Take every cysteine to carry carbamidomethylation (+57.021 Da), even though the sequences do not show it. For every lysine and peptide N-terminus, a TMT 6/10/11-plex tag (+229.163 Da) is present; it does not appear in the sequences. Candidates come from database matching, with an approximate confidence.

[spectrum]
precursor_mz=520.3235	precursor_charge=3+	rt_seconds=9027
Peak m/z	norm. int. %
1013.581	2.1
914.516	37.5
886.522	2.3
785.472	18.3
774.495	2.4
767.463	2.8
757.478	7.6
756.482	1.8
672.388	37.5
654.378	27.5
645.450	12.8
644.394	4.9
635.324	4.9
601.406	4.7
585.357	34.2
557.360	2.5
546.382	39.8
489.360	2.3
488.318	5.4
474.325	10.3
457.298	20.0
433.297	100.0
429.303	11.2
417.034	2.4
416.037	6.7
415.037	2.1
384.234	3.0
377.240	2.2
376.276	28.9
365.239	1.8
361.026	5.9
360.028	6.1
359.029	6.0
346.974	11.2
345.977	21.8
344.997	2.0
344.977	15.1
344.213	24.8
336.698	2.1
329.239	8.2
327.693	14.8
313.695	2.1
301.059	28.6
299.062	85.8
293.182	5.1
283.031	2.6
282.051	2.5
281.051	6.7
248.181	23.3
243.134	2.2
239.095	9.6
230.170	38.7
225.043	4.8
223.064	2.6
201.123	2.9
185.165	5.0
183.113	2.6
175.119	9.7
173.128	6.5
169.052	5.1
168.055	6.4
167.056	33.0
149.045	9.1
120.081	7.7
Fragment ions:
433.297  y2
546.382  y3
230.170  intact tag
672.388  b4
914.516  b6
585.357  b3
376.276  y1
654.378  b4-H2O
344.213  b1
457.298  b2
785.472  b5
645.450  y4
429.303  a2
757.478  a5
173.128  internal SL-CO
644.394  a4
201.123  internal SL
767.463  b5-H2O
183.113  internal SL-H2O
557.360  a3
774.495  y5
886.522  a6
243.134  internal LE
1013.581  b7
756.482  y5-H2O
Best candidate: NIQSLEVIGK, high
PTMs: only the fixed ones; Calculated monoisotopic mass: 1557.9496 Da; Mass error: -0.6 ppm; Matched intensity: 55%; Protein: Platelet basic protein (PPBP, P02775); Location: 76-85; Organism: Homo sapiens; Precursor neutral mass: 1557.949 Da; Order taken from the database: none

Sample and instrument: Sample organism: Homo sapiens. Experimental condition: material: lung tissue; clinical group: never-smoker lung adenocarcinoma without EGFR or ALK alteration; extract: tryptic peptides, high-pH reversed-phase fraction, global proteome; fraction: 9. Proteins were digested with trypsin. Instrument and fragmentation method: Q Exactive, HCD.